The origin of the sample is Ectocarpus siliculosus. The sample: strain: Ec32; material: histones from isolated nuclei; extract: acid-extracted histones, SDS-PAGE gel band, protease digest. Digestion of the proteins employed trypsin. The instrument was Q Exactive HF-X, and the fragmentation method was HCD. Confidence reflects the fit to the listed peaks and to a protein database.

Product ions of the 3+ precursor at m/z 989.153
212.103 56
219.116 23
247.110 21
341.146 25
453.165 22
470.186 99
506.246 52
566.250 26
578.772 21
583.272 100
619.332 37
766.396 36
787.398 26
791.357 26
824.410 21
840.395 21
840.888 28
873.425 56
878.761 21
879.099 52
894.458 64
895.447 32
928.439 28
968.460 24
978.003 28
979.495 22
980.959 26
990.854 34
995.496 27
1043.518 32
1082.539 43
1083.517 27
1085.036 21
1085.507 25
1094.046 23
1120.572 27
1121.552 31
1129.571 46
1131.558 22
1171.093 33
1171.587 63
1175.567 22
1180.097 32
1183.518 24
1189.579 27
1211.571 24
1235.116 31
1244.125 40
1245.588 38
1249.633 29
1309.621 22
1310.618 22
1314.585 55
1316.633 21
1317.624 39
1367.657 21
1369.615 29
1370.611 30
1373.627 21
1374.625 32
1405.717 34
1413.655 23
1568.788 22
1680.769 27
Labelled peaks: 824.410 -> b15++, 978.003 -> b18++ +VHA, 1043.518 -> b19++ +M, 1094.046 -> b20++ +T, 1129.571 -> b21++ +A, 1180.097 -> b22++ +T, 1244.125 -> b23++ +Q, 1317.624 -> b24++ +M[Oxidation], 1085.036 -> b20-H2O++, 1120.572 -> b21-H2O++, 1171.093 -> b22-H2O++, 1171.587 -> b22-NH3++, 1235.116 -> b23-H2O++
Assignment: VINDNFGIKEALMTTVHAMTATQM[Oxidation]VVD [60%]
Observed mass: 2964.437 Da